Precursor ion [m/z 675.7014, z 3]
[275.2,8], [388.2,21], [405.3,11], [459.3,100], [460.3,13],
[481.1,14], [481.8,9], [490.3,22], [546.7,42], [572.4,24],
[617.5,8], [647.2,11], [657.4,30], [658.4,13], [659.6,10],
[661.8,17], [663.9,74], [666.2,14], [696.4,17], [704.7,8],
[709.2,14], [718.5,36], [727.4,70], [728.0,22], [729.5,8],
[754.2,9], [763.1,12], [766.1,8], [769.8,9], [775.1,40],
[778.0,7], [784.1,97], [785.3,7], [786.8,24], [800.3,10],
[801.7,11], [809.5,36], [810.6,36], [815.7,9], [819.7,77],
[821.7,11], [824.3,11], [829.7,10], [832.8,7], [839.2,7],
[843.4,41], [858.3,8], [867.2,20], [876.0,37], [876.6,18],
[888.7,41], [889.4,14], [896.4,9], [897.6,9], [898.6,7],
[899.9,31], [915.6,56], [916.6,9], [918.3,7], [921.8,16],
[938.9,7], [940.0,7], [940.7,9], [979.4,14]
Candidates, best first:
1. HTNETLISTIDEVLAIQK	99%
Modified residues: none
Molecular formula: C88H149N23O31
Bond coverage: 9 of 17
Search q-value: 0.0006
Protein: Uncharacterized conserved protein YaaN involved in tellurite resistance (SAMN02745229_02829, A0A1M5ZYL4)
Observed mass: 2024.082 Da
Residues whose order the peaks leave open: H1-L6, T9-I10, D11-V13
Fragment matches:
y2 275.2
y3 388.2
b7^2 405.3
y4 459.3
y4 iso1 460.3
b9-H2O^2 490.3
y5 572.4
b6 696.4
b13-H2O^2 718.5
b13^2 727.4
b14-H2O^2 775.1
b14^2 784.1
b7 809.5
b15^2 819.7
b16-H2O^2 867.2
b16^2 876.0
b8 896.4
y8 915.6
y8 iso1 916.6
b17^2 940.0

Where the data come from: The sample: medium: YCFA medium. Enzyme: trypsin. Fragmentation was done with CID. Fragment m/z values are accurate only to about 0.5.